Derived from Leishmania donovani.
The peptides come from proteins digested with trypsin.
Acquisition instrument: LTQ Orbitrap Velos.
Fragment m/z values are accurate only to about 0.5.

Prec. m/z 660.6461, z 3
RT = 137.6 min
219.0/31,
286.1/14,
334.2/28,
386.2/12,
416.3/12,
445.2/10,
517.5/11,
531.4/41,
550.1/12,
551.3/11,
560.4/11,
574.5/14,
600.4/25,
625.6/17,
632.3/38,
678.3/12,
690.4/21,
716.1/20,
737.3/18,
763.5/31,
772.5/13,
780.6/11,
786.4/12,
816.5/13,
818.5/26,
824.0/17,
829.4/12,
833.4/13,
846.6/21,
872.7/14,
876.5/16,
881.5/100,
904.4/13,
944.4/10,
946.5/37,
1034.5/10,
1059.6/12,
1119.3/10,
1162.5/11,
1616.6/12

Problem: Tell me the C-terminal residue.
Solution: Residue: arginine (R).

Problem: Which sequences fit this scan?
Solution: SMDSEYAHLQWTLQDR, 90%

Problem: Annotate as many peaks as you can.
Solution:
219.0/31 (b2),
286.1/14 (unassigned),
334.2/28 (b3),
386.2/12 (unassigned),
416.3/12 (unassigned),
445.2/10 (unassigned),
517.5/11 (unassigned),
531.4/41 (y4),
550.1/12 (b5 or y13+++),
551.3/11 (unassigned),
560.4/11 (unassigned),
574.5/14 (unassigned),
600.4/25 (unassigned),
625.6/17 (unassigned),
632.3/38 (y5),
678.3/12 (unassigned),
690.4/21 (unassigned),
716.1/20 (y11++),
737.3/18 (unassigned),
763.5/31 (unassigned),
772.5/13 (unassigned),
780.6/11 (y12++),
786.4/12 (unassigned),
816.5/13 (unassigned),
818.5/26 (y6),
824.0/17 (y13++),
829.4/12 (unassigned),
833.4/13 (unassigned),
846.6/21 (unassigned),
872.7/14 (unassigned),
876.5/16 (unassigned),
881.5/100 (y14++),
904.4/13 (unassigned),
944.4/10 (unassigned),
946.5/37 (y7),
1034.5/10 (b9),
1059.6/12 (y8),
1119.3/10 (unassigned),
1162.5/11 (b10),
1616.6/12 (unassigned)